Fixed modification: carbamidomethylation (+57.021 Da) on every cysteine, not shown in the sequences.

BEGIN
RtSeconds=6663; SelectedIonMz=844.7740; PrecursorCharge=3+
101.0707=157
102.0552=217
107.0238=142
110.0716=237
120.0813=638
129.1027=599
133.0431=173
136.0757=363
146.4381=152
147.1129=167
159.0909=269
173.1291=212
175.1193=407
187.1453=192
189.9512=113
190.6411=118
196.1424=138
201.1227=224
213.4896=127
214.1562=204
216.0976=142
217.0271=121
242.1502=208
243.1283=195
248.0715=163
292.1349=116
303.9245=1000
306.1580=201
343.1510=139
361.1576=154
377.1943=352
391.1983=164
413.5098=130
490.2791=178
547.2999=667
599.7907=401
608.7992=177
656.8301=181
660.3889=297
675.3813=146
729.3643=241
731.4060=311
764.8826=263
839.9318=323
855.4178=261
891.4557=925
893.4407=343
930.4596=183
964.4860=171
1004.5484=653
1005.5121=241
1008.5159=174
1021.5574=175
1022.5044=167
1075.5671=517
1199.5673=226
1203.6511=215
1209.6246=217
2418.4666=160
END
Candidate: CSILKEPTAESLQALCALGLAMR (very high)
Theoretical neutral mass: 2531.2910 Da | Intensity explained: 48% | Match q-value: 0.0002 | Neutral mass: 2531.300 Da | Order not shown by the fragments: C1-S2, L4-S11, C16-A17
Peaks accounted for:
immonium Q: 101.0707
immonium E: 102.0552
a1: 133.0431
internal SI-CO: 173.1291
y1: 175.1193
internal SI: 201.1227
internal LQ-CO: 214.1562
internal LQ: 242.1502
b2: 248.0715
y2: 306.1580
b3: 361.1576
y3: 377.1943
y4: 490.2791
y5: 547.2999
b11-H2O++: 599.7907
b11++: 608.7992
b12-NH3++: 656.8301
y6: 660.3889
b13++: 729.3643
b14++: 764.8826
y8: 891.4557
y9: 1004.5484
y10: 1075.5671
b11-NH3: 1199.5673
y11: 1203.6511

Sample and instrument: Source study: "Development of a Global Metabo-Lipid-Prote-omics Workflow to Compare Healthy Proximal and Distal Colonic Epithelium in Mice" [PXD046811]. The sample under study is from Mus musculus. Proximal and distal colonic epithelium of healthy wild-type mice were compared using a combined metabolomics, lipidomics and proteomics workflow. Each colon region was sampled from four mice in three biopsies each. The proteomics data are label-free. Experimental condition: genotype: wild type; health: healthy. Enzymatic digestion was performed using trypsin. Which instrument and fragmentation? Q Exactive HF-X and HCD.